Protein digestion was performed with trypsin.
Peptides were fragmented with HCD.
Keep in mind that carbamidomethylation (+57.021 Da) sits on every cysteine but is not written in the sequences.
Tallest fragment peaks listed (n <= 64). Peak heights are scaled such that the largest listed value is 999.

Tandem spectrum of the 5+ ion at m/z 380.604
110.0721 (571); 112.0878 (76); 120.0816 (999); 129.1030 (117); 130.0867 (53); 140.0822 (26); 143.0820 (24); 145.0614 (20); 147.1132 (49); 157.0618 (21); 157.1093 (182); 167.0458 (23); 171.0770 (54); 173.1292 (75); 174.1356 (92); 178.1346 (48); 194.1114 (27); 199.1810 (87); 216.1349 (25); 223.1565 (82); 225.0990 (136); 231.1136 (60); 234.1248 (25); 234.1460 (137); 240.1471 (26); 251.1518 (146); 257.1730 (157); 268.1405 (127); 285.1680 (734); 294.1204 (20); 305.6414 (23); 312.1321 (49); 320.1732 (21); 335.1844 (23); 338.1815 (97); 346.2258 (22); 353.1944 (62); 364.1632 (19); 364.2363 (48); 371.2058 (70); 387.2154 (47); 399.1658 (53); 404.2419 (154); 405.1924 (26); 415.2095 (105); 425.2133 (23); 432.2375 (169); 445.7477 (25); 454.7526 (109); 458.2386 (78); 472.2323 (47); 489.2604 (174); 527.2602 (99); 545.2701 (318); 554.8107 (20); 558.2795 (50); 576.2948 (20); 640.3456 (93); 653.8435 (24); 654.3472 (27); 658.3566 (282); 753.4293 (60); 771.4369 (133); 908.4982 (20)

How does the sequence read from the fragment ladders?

The precursor appears at m/z 380.604 with charge 5+; its neutral mass is 1897.984 Da.

The y-ion series, read from the C-terminus, with a start of 19.018 (water plus a proton):
y1 147.1132: +128.0954 = K
y2 234.1460: +87.0328 = S
y3 371.2058: +137.0598 = H
y4 458.2386: +87.0328 = S
y5 545.2701: +87.0315 = S
y6 658.3566: +113.0865 = L/I
y7 771.4369: +113.0803 = L/I
y8 908.4982: +137.0613 = H
Subtracting the last y ion from MH+: 990.49 = an unread stretch

The b ions, taken from the N-terminus, build up from a proton (1.007):
b2 285.1680: +284.1607 = maybe Q + R; order not shown
b3 432.2375: +147.0695 = F
b4 489.2604: +57.0229 = G
b5 576.2948: +87.0344 = S

b 576.2948 plus y 908.4982 differs from the neutral mass plus two protons by 415.21 = an unread stretch

Result: <284.1607>FGS<415.21>HLLSSHSK, incomplete where a mass is shown. Mass does not tell L from I, so L stands for either.

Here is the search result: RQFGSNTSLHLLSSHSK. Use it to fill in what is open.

RQ accounts for the 284.1607 gap (calc. 284.160).
NTSL accounts for the 415.21 gap (calc. 415.207).
Whole peptide: calculated 1897.976 Da, measured 1897.984.

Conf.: near certain
Peak assignments: H immonium = 110.0721, R-NH3 immonium = 112.0878, F immonium = 120.0816, y_1-H2O = 129.1030, y_1-NH3 = 130.0867, internal GS = 145.0614, y_1 = 147.1132, y_2-H2O = 216.1349, internal LH-CO = 223.1565, internal SH = 225.0990, y_2 = 234.1460, internal LH = 251.1518, a_2 = 257.1730, b_2-NH3 = 268.1405, b_2 = 285.1680, internal SSH-H2O = 294.1204, internal SSH = 312.1321, internal SLH-H2O = 320.1732, internal SLH = 338.1815, y_3-H2O = 353.1944, internal LHL = 364.2363, y_3 = 371.2058, internal SSHS = 399.1658, a_3 = 404.2419, b_3-NH3 = 415.2095, internal LSSH = 425.2133, b_3 = 432.2375, y_8-H2O(2+) = 445.7477, y_8(2+) = 454.7526, y_4 = 458.2386, b_4-NH3 = 472.2323, b_4 = 489.2604, y_5-H2O = 527.2602, y_5 = 545.2701, y_10(2+) = 554.8107, b_5-H2O = 558.2795, b_5 = 576.2948, y_6-H2O = 640.3456, y_12-NH3(2+) = 653.8435, y_12-NH3(2+) 13C = 654.3472, y_6 = 658.3566, y_7-H2O = 753.4293, y_7 = 771.4369, y_8 = 908.4982